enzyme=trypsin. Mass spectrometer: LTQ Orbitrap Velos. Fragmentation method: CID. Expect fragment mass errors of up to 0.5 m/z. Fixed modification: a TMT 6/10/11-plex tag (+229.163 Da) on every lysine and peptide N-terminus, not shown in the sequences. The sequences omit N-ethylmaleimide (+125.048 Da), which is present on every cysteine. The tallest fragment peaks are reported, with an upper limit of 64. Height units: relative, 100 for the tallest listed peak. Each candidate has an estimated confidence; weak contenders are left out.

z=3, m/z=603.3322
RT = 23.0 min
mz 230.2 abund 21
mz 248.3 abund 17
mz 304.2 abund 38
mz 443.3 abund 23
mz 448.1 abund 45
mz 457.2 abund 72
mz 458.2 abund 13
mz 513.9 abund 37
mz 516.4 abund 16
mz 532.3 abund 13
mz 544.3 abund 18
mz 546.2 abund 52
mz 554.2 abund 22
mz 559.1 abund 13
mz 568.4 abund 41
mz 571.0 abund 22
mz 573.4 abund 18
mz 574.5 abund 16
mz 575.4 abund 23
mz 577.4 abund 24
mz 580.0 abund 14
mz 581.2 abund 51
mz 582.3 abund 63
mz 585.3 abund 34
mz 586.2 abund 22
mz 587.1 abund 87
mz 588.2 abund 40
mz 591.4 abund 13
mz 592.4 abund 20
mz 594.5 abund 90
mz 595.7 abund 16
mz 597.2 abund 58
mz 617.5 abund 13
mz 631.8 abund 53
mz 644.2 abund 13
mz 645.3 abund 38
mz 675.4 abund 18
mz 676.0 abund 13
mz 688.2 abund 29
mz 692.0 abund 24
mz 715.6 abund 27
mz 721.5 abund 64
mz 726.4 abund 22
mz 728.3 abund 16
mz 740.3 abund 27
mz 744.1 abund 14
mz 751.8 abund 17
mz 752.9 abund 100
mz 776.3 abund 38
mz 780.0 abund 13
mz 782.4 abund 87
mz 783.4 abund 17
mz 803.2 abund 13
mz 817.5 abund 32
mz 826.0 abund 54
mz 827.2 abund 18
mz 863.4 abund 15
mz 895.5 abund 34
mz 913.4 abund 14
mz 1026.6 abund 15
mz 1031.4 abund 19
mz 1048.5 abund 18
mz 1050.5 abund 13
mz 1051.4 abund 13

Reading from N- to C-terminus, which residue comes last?
Arginine (R).

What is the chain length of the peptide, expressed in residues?
The peptide has 13 residues.

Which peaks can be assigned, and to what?
  304.2 y2
  546.2 y4
  645.3 y5
  782.4 y6
  895.5 y7
  448.1 y7++
  544.3 b3
  675.4 b4
  776.3 b5
  913.4 b6
  457.2 b6++
  1026.6 b7
  513.9 b7++
  582.3 b8++
  631.8 b9++
  752.9 b11++
  817.5 b12++
  573.4 b8-H2O++
  744.1 b11-H2O++
  597.2 parent-H2O+++
  783.4 y6 13C

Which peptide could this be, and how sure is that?
SQVMTHLHVIEER, probability 99%

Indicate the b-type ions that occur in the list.
b3, b4, b5, b6, b7, b8, b9, b11 and b12.

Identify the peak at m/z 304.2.
m/z 304.2 is labelled y2, which refers to the last 2 residues (ER), charge 1+.

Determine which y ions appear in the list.
y2, y4, y5, y6 and y7.